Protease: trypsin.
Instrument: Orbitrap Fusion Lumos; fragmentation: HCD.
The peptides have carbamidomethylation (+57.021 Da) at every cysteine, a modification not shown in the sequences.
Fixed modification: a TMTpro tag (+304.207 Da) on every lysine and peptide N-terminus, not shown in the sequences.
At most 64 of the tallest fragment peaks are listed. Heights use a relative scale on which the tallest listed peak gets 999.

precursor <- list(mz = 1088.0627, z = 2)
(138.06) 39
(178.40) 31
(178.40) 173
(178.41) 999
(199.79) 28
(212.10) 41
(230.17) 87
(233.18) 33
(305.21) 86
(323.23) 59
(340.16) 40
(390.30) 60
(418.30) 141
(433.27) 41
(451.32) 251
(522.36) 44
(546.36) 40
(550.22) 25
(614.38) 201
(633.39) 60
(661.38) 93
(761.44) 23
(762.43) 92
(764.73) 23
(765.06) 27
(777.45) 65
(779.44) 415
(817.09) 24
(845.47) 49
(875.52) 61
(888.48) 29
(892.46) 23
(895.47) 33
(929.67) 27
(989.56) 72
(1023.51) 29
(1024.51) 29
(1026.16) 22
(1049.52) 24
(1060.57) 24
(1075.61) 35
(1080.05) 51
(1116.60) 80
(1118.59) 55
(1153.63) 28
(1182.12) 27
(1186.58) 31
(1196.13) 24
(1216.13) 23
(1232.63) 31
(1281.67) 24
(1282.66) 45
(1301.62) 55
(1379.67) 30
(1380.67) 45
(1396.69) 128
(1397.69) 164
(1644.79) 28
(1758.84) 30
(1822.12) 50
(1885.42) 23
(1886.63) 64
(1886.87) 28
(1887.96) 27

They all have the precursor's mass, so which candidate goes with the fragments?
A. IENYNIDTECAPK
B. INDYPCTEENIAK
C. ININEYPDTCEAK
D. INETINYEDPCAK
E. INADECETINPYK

D, i.e. INETINYEDPCAK. Matching the b and y ions to the spectrum gives 5 for A, 3 for B, 3 for C, 12 for D and 3 for E.

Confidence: almost certain, 99%
Peak labels:
451.32	y1
522.36	y2
779.44	y4
1023.51	y6
1186.58	y7
418.30	b1
661.38	b3
762.43	b4
875.52	b5
989.56	b6
1281.67	b8
1396.69	b9
1379.67	b9-NH3
390.30	a1
633.39	a3
305.21	whole tag
1024.51	y6 13C
1380.67	b9-NH3 13C
1397.69	b9 13C